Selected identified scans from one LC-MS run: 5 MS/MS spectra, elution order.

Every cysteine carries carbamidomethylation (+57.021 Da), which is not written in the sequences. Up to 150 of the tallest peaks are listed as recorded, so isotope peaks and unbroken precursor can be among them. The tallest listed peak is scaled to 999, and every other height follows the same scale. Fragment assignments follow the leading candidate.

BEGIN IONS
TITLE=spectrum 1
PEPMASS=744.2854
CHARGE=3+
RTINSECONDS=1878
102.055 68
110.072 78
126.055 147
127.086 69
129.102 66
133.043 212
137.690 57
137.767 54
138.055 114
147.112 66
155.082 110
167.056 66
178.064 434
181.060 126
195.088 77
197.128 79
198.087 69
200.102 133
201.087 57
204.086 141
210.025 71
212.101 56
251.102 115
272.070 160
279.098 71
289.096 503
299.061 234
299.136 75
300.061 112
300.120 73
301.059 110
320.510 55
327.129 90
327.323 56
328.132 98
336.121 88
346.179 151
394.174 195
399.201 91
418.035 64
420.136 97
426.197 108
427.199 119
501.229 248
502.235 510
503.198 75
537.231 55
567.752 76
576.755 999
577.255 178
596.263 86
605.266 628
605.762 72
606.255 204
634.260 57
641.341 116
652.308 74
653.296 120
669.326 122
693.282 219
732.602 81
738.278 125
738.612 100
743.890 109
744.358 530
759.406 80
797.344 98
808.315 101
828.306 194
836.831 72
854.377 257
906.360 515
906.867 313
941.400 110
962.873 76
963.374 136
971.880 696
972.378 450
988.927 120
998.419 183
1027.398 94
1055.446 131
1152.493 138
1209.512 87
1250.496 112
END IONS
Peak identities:
* 147.112 = y1+
* 394.174 = y3+
* 606.255 = y5+
* 693.282 = y6+
* 808.315 = y7+
* 906.360 = y16++
* 971.880 = y17++
* 289.096 = b2+
* 420.136 = b3+
* 129.102 = y1-H2O+
* 963.374 = y17-NH3++
* 1027.398 = y18-NH3++
* 272.070 = b2-NH3+
* 133.043 = a1+
* 738.278 = precursor-H2O+++
* 300.120 = int. DSP
* 503.198 = int. CRAD
* 102.055 = immonium E
* 738.612 = precursor-H2O+++ isotope
* 906.867 = y16++ isotope
* 972.378 = y17++ isotope
Best candidate: CQMGVCRADESEDSPDSCK
Confidence: very strong, 99%
PTMs: only the fixed ones
Protein's organism: Homo sapiens

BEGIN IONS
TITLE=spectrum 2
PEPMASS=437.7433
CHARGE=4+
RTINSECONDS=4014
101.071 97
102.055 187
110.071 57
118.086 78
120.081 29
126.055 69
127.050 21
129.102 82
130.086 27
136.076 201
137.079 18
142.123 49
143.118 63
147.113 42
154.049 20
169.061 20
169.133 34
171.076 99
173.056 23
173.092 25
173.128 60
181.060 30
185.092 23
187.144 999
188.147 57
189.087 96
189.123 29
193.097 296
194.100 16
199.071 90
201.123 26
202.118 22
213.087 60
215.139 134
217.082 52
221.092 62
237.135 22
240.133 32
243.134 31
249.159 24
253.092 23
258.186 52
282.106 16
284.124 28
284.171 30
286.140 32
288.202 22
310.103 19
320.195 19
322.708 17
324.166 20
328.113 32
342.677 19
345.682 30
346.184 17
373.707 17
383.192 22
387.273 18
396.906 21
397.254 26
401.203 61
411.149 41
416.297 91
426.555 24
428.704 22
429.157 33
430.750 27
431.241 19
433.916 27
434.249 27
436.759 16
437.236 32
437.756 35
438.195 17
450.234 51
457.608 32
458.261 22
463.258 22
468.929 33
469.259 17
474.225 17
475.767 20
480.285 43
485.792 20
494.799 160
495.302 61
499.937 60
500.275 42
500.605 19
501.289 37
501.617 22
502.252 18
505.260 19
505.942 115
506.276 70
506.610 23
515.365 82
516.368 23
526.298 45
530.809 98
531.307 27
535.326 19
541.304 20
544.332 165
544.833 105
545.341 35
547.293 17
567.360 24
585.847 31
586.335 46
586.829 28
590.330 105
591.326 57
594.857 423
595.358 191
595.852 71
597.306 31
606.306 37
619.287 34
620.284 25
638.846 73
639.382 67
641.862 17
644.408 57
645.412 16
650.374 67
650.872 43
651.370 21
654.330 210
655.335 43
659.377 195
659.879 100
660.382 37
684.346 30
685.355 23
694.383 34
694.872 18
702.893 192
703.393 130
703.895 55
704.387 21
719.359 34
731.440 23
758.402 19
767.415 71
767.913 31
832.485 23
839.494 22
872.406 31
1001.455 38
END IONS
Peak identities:
* 147.113 = y1+
* 416.297 = y3+
* 515.365 = y4+
* 258.186 = y4++
* 644.408 = y5+
* 322.708 = y5++
* 731.440 = y6+
* 832.485 = y7+
* 494.799 = y8++
* 544.332 = y9++
* 594.857 = y10++
* 396.906 = y10+++
* 659.377 = y11++
* 702.893 = y12++
* 468.929 = y12+++
* 767.415 = y13++
* 215.139 = b2+
* 129.102 = y1-H2O+
* 130.086 = y1-NH3+
* 485.792 = y8-H2O++
* 535.326 = y9-H2O++
* 585.847 = y10-H2O++
* 650.374 = y11-H2O++
* 694.383 = y12-NH3++
* 758.402 = y13-H2O++
* 187.144 = a2+
* 171.076 = int. TS-H2O
* 173.128 = int. TV-CO
* 189.087 = int. TS
* 199.071 = int. ES-H2O
* 201.123 = int. TV
* 217.082 = int. ES
* 243.134 = int. IE
* 102.055 = immonium E
* 188.147 = a2+ isotope
* 469.259 = y12+++ isotope
* 495.302 = y8++ isotope
* 516.368 = y4+ isotope
* 544.833 = y9++ isotope
* 545.341 = y9++ 2nd isotope
* 595.358 = y10++ isotope
* 645.412 = y5+ isotope
* 650.872 = y11-H2O++ isotope
* 651.370 = y11-H2O++ 2nd isotope
* 659.879 = y11++ isotope
* 660.382 = y11++ 2nd isotope
* 703.393 = y12++ isotope
* 703.895 = y12++ 2nd isotope
* 767.913 = y13++ isotope
Best candidate: TIESETVRTSEVLRK
Confidence: very strong, 99%
PTMs: none
Protein's organism: Homo sapiens

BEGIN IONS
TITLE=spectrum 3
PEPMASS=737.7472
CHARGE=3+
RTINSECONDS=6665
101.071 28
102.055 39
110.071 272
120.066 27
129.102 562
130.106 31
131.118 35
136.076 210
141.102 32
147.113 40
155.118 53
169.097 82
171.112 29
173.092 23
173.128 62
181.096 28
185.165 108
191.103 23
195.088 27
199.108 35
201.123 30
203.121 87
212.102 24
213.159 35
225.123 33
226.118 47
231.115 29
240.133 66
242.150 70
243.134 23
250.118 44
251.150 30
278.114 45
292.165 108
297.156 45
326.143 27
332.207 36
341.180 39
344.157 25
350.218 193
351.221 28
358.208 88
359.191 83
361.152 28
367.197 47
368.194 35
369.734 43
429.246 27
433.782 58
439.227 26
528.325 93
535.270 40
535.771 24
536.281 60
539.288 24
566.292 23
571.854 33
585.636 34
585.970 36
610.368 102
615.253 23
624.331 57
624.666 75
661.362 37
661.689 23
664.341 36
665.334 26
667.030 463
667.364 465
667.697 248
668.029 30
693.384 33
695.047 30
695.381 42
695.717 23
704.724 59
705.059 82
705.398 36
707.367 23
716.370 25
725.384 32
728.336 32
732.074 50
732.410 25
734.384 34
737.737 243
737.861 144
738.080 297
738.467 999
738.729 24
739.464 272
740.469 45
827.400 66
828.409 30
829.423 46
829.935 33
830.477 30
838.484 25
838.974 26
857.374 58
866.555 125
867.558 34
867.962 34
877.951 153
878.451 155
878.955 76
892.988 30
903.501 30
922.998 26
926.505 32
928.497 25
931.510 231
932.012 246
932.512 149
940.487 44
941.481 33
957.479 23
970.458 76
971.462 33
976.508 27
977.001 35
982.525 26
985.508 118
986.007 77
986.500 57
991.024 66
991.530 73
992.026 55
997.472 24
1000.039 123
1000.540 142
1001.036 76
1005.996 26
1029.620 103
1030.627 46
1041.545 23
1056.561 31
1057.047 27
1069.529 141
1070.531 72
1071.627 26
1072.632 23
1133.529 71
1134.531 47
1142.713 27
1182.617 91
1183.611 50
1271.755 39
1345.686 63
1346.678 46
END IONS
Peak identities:
* 147.113 = y1+
* 528.325 = y5+
* 369.734 = y7++
* 866.555 = y8+
* 433.782 = y8++
* 1029.620 = y9+
* 1142.713 = y10+
* 571.854 = y10++
* 1271.755 = y11+
* 838.484 = y14++
* 931.510 = y16++
* 1000.039 = y17++
* 667.030 = y17+++
* 704.724 = y18+++
* 213.159 = b2+
* 350.218 = b3+
* 536.281 = b5+
* 664.341 = b6+
* 827.400 = b7+
* 940.487 = b8+
* 1069.529 = b9+
* 535.270 = b9++
* 1182.617 = b10+
* 1345.686 = b11+
* 129.102 = y1-H2O+
* 922.998 = y16-NH3++
* 332.207 = b3-H2O+
* 185.165 = a2+
* 732.074 = precursor-NH3+++
* 101.071 = immonium Q
* 102.055 = immonium E
* 110.071 = immonium H
* 136.076 = immonium Y
* 130.106 = y1-H2O+ isotope
* 351.221 = b3+ isotope
* 535.771 = b9++ isotope
* 667.364 = y17+++ isotope
* 667.697 = y17+++ 2nd isotope
* 668.029 = y17+++ 3rd isotope
* 705.059 = y18+++ isotope
* 705.398 = y18+++ 2nd isotope
* 732.410 = precursor-NH3+++ isotope
* 828.409 = b7+ isotope
* 867.558 = y8+ isotope
* 932.012 = y16++ isotope
* 932.512 = y16++ 2nd isotope
* 1000.540 = y17++ isotope
* 1001.036 = y17++ 2nd isotope
* 1030.627 = y9+ isotope
* 1070.531 = b9+ isotope
* 1183.611 = b10+ isotope
* 1346.678 = b11+ isotope
Best candidate: VLHGEQYLELYKPLPRAGK
Confidence: very strong, 99%
PTMs: none
Protein's organism: Homo sapiens

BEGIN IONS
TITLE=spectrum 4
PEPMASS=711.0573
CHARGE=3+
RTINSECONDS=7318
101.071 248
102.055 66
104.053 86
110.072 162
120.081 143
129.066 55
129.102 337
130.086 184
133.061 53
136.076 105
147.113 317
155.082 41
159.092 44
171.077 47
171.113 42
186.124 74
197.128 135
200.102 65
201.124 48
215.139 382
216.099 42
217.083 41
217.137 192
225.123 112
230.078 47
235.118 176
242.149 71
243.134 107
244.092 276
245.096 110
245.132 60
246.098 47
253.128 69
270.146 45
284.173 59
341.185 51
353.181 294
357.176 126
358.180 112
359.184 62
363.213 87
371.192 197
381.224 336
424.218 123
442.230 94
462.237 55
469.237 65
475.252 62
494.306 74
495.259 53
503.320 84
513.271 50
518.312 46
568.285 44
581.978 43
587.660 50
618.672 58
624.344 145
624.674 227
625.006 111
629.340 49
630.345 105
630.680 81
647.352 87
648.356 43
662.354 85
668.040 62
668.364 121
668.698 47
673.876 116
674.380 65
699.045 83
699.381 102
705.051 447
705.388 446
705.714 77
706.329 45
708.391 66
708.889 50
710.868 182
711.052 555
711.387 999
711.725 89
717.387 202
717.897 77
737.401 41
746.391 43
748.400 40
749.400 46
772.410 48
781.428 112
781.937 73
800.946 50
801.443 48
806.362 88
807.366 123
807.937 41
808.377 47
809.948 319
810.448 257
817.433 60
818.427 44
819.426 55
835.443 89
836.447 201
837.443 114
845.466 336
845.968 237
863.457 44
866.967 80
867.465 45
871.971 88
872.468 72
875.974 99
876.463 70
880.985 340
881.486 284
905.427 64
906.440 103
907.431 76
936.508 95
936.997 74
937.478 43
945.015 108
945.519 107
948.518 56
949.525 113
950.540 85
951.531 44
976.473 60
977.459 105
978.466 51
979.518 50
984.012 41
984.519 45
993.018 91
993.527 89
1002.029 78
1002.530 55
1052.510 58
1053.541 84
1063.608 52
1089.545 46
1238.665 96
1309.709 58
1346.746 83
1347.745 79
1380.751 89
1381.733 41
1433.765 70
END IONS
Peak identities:
* 147.113 = y1+
* 284.173 = y2+
* 381.224 = y3+
* 494.306 = y4+
* 503.320 = y8++
* 1346.746 = y11+
* 673.876 = y11++
* 1433.765 = y12+
* 717.387 = y12++
* 781.428 = y13++
* 809.948 = y14++
* 845.466 = y15++
* 880.985 = y16++
* 587.660 = y16+++
* 945.015 = y17++
* 630.345 = y17+++
* 668.040 = y18+++
* 243.134 = b2+
* 371.192 = b3+
* 442.230 = b4+
* 513.271 = b5+
* 819.426 = b15++
* 875.974 = b16++
* 993.018 = b18++
* 129.102 = y1-H2O+
* 130.086 = y1-NH3+
* 363.213 = y3-H2O+
* 708.391 = y12-H2O++
* 800.946 = y14-H2O++
* 836.447 = y15-H2O++
* 871.971 = y16-H2O++
* 936.508 = y17-NH3++
* 225.123 = b2-H2O+
* 353.181 = b3-H2O+
* 424.218 = b4-H2O+
* 495.259 = b5-H2O+
* 341.185 = b7-NH3++
* 866.967 = b16-H2O++
* 984.012 = b18-H2O++
* 102.055 = a1+
* 215.139 = a2+
* 705.051 = precursor-H2O+++
* 711.052 = precursor+++
* 129.066 = int. AG
* 186.124 = int. GK
* 200.102 = int. QA
* 235.118 = int. PH
* 242.149 = int. LQ
* 101.071 = immonium Q
* 110.072 = immonium H
* 630.680 = y17+++ isotope
* 674.380 = y11++ isotope
* 705.388 = precursor-H2O+++ isotope
* 708.889 = y12-H2O++ isotope
* 711.387 = precursor+++ isotope
* 711.725 = precursor+++ 2nd isotope
* 781.937 = y13++ isotope
* 801.443 = y14-H2O++ isotope
* 810.448 = y14++ isotope
* 845.968 = y15++ isotope
* 867.465 = b16-H2O++ isotope
* 872.468 = y16-H2O++ isotope
* 881.486 = y16++ isotope
* 945.519 = y17++ isotope
* 984.519 = b18-H2O++ isotope
* 993.527 = b18++ isotope
* 1347.745 = y11+ isotope
Best candidate: ELQAAGKSPEDLERLLPHK
Confidence: very strong, 99%
PTMs: none
Protein's organism: Homo sapiens

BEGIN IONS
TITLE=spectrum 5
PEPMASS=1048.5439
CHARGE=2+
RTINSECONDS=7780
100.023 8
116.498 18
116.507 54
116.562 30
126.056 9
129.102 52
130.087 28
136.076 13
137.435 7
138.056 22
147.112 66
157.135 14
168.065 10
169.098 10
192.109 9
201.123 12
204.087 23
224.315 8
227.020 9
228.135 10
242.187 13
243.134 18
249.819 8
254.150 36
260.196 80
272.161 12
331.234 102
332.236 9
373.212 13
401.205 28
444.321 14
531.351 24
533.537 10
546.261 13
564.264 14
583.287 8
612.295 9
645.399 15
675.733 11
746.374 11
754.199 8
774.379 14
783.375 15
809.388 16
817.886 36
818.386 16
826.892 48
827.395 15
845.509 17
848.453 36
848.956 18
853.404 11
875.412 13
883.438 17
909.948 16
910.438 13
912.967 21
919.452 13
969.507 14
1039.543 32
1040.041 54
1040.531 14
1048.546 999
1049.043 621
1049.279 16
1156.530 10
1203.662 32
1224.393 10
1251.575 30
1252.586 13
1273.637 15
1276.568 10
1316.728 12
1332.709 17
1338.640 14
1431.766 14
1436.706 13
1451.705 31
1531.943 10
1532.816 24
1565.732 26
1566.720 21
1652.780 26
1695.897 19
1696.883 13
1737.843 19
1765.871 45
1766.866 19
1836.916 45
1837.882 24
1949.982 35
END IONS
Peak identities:
* 147.112 = y1+
* 260.196 = y2+
* 331.234 = y3+
* 444.321 = y4+
* 531.351 = y5+
* 645.399 = y6+
* 845.509 = y8+
* 1203.662 = y11+
* 1332.709 = y12+
* 1431.766 = y13+
* 1532.816 = y14+
* 1695.897 = y15+
* 848.453 = y15++
* 912.967 = y16++
* 969.507 = y17++
* 272.161 = b3+
* 401.205 = b4+
* 564.264 = b5+
* 1251.575 = b11+
* 1338.640 = b12+
* 1451.705 = b13+
* 1565.732 = b14+
* 783.375 = b14++
* 1652.780 = b15+
* 826.892 = b15++
* 1765.871 = b16+
* 883.438 = b16++
* 1836.916 = b17+
* 1949.982 = b18+
* 129.102 = y1-H2O+
* 130.087 = y1-NH3+
* 242.187 = y2-H2O+
* 254.150 = b3-H2O+
* 546.261 = b5-H2O+
* 746.374 = b7-H2O+
* 875.412 = b8-H2O+
* 774.379 = b14-H2O++
* 817.886 = b15-H2O++
* 909.948 = b17-H2O++
* 910.438 = b17-NH3++
* 1039.543 = precursor-H2O++
* 1040.041 = precursor-NH3++
* 1048.546 = precursor++
* 201.123 = int. TV
* 228.135 = int. LN
* 243.134 = int. IE
* 136.076 = immonium Y
* 332.236 = y3+ isotope
* 818.386 = b15-H2O++ isotope
* 827.395 = b15++ isotope
* 848.956 = y15++ isotope
* 1049.043 = precursor++ isotope
* 1252.586 = b11+ isotope
* 1766.866 = b16+ isotope
Best candidate: GTIEYTVESRDSLNSIALK
Confidence: very strong, 99%
PTMs: none
Protein's organism: Homo sapiens

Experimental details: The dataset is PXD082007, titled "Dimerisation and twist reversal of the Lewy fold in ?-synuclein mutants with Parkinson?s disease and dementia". The analysed material came from Homo sapiens. Recorded for this sample: material: brain; extract: sarkosyl-insoluble fraction; method: label-free LC-MS/MS, Q Exactive Plus. Proteins were cut into peptides with trypsin. The experiment used HCD for fragmentation.